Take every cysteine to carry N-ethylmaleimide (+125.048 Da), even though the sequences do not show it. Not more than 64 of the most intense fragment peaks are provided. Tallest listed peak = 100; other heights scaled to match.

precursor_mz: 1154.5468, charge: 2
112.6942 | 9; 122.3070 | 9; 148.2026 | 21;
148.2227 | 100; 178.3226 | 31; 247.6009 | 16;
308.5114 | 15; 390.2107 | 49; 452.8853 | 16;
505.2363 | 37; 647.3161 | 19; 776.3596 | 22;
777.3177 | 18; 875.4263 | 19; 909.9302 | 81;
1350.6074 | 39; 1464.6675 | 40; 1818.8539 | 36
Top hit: LSTSTPSAVNGTTTDVEAADGTGR
Match probability: 90%
Mass error: -1.6 ppm
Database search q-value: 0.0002
Residues the ladder does not order: L1-T5, P6-V9, G11-D15, G21-R24
Labelled peaks: y4+ at 390.2107; y5+ at 505.2363; y7+ at 647.3161; y8+ at 776.3596; y9+ at 875.4263; y19++ at 909.9302; y14+ at 1350.6074; y15+ at 1464.6675; y19+ at 1818.8539

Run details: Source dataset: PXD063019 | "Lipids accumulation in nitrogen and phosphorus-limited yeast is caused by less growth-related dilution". The study's record names Yarrowia lipolytica and Rhodotorula toruloides. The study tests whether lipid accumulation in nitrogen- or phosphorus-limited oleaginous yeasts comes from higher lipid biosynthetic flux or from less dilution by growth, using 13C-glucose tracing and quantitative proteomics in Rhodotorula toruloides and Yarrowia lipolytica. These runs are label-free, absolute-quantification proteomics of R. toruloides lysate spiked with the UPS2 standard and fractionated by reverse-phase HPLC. Conditions of this sample: strain: IFO0880; material: cells; method: label-free data-dependent acquisition, Orbitrap Fusion Lumos. Digestion protease: trypsin. Fragmentation method: HCD.